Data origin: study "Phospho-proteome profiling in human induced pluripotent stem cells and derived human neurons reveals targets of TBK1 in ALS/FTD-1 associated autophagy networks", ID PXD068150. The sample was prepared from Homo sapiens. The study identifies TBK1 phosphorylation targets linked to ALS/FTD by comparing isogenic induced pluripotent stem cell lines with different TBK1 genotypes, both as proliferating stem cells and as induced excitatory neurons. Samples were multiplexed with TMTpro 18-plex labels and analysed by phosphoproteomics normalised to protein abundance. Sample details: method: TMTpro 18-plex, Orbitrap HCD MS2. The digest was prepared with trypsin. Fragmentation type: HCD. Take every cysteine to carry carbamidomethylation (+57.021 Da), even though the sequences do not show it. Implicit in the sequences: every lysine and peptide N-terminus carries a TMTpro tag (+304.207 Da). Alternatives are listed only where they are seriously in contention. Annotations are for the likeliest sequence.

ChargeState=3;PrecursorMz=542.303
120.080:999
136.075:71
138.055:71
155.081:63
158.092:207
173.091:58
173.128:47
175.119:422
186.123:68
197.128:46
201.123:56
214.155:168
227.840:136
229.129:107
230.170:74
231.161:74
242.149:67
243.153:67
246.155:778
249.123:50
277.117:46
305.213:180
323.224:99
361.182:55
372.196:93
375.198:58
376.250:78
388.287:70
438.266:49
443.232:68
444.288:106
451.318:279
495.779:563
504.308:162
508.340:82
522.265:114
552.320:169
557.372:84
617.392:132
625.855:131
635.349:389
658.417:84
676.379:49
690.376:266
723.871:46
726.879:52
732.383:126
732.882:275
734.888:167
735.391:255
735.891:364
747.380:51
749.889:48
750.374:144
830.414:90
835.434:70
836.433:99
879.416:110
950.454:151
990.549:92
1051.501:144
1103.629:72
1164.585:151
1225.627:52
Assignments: 175.119 (y1), 246.155 (y2), 375.198 (y3), 522.265 (y4), 635.349 (y5), 750.374 (y6), 879.416 (y7), 950.454 (y8), 1051.501 (y9), 1164.585 (y10), 231.161 (b1 2+), 438.266 (b5 2+), 990.549 (b6), 495.779 (b6 2+), 1103.629 (b7), 552.320 (b7 2+), 625.855 (b8 2+), 690.376 (b9 2+), 158.092 (y1-NH3), 229.129 (y2-NH3), 557.372 (b2-NH3), 658.417 (b3-NH3), 155.081 (int TA-H2O), 173.091 (int TA), 249.123 (int FE-CO), 277.117 (int FE), 120.080 (F immonium), 305.213 (tag ion)
Plausible peptides:
1. RLTAEDLFEAR, 0.99
Modified residues: only the fixed ones | Molecular formula: C65[13C]7H118N18[15N]2O22 | Calculated monoisotopic mass: 1623.8905 Da | Bonds covered: 10 of 10 | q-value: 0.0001 | Protein: Plectin (PLEC, Q15149) | Taxon: Homo sapiens | Measured neutral mass: 1623.887 Da | Residues the ladder does not order: none